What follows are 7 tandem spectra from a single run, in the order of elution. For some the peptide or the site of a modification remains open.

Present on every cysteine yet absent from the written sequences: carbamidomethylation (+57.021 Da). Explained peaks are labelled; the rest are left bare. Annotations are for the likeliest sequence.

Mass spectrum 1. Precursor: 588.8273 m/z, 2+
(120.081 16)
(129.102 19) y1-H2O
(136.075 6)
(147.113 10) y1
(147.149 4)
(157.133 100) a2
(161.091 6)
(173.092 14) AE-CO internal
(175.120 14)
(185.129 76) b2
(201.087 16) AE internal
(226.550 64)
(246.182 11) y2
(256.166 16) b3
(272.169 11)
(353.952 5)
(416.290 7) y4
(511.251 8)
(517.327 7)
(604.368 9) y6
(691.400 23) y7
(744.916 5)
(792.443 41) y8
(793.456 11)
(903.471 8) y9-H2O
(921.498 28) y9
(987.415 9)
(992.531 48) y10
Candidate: ALAETSSTGLVK
ID confidence: 99%
Chemical formula: C50H89N13O19; Theoretical neutral mass: 1175.6398 Da; Precursor error: +0.2 ppm

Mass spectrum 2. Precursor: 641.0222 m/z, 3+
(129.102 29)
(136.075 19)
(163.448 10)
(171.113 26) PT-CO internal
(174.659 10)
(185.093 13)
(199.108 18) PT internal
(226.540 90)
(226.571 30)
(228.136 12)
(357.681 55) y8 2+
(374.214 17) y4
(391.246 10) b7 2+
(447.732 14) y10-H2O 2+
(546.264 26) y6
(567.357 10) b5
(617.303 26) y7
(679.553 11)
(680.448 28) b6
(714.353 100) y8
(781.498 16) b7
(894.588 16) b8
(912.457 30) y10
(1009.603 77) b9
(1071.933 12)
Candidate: RPLTVLTLDPTPAGDGAAR
ID confidence: 99%
Chemical formula: C83H141N25O27; Theoretical neutral mass: 1920.0429 Da; Precursor error: +1.0 ppm

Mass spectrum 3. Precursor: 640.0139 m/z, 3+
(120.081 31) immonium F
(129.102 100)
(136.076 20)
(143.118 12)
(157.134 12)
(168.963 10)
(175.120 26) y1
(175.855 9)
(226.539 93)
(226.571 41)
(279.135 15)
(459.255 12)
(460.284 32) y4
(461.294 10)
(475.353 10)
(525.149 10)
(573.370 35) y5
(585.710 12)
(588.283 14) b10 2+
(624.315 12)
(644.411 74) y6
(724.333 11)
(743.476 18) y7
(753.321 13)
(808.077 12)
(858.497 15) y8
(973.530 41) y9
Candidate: (+42.01)-SKFTKDPVDDVAIATIR
ID confidence: 90%
Chemical formula: C85H140N22O28; Theoretical neutral mass: 1917.0207 Da; Precursor error: -0.5 ppm

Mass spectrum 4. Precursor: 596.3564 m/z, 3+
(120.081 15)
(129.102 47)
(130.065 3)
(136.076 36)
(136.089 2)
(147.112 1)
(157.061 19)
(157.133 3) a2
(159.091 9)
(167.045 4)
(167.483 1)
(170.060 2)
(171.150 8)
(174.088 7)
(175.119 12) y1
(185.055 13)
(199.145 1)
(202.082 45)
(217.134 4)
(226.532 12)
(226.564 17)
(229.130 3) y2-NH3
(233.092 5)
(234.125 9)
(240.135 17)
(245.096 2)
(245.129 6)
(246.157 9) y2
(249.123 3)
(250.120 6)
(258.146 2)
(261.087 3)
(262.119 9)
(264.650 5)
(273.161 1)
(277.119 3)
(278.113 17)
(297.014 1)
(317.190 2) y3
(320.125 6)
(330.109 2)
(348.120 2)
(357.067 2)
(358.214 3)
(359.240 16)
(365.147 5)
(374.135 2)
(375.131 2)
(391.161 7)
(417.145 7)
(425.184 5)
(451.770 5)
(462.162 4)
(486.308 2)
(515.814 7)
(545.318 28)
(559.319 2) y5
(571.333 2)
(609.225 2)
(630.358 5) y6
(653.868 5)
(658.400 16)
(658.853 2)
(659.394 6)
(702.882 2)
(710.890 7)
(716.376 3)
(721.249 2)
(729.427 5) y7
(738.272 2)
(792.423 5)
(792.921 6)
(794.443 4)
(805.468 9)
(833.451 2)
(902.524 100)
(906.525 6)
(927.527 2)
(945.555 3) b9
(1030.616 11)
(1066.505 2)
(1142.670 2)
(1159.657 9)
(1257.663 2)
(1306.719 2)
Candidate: AIIVHPSNLLVALEAAR
ID confidence: 90%
Chemical formula: C81H139N23O22; Theoretical neutral mass: 1786.0465 Da; Precursor error: +0.5 ppm

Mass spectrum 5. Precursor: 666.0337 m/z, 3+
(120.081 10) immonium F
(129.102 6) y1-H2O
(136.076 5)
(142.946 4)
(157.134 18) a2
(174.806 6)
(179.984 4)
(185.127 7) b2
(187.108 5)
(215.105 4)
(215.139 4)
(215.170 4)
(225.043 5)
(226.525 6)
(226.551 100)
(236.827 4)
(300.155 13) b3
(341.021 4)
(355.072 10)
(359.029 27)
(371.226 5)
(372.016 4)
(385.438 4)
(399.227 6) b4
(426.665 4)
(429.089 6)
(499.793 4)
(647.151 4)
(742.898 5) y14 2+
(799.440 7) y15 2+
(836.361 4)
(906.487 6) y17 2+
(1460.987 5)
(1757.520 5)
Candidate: ALDVIGLNLAHQFEGLSAK
ID confidence: 60%
Next best: none of these, probability 40%

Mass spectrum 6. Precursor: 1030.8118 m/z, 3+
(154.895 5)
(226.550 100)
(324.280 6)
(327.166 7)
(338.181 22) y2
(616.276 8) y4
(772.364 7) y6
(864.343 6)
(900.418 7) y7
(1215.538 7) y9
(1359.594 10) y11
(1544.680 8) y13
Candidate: SFLNTEGPGTPFQGIGQGSWEQGVYDYR
ID confidence: 90%
Chemical formula: C139H196N36O45; Theoretical neutral mass: 3089.4155 Da; Precursor error: -0.6 ppm

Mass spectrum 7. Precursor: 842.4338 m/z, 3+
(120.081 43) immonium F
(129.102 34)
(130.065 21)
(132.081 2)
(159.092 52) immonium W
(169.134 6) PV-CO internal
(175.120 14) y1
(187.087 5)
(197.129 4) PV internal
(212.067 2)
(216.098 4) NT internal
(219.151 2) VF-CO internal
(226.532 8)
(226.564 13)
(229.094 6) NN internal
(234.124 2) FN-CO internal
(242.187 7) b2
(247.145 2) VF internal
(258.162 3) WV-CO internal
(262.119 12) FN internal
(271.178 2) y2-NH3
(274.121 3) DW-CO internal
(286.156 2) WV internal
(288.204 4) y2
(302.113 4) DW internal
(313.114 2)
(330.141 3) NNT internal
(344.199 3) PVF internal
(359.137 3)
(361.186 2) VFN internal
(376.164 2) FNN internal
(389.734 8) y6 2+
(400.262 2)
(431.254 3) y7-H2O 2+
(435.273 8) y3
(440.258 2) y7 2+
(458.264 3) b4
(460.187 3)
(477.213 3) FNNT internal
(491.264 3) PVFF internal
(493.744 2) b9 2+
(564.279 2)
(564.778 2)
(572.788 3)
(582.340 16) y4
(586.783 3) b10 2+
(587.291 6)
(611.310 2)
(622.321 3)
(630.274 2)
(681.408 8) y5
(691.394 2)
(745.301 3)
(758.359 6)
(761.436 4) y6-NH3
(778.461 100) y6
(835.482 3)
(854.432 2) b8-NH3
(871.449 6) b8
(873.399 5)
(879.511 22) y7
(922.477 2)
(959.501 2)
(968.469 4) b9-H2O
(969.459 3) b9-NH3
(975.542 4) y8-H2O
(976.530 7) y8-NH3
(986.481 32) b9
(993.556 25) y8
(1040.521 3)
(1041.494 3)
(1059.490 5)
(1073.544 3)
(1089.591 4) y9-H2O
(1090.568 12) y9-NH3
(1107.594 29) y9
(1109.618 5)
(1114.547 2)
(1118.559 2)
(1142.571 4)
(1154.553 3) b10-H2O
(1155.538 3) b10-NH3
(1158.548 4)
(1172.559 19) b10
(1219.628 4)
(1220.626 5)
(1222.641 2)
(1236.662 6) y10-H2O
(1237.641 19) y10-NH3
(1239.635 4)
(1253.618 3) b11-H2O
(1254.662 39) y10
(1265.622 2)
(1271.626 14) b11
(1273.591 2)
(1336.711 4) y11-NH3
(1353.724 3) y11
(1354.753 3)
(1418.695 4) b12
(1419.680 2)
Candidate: IKTDEGNLDWVFNNTPVFFIR
ID confidence: 98%
Chemical formula: C118H173N29O33; Theoretical neutral mass: 2524.2751 Da; Precursor error: +1.8 ppm

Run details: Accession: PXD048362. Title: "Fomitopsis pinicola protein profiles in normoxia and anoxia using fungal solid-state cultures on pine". The biological material was derived from Fomitopsis pinicola. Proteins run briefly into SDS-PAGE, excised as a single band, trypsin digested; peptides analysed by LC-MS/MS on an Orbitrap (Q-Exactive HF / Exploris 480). Proteins were digested with trypsin. The spectra were recorded on Orbitrap Exploris 480.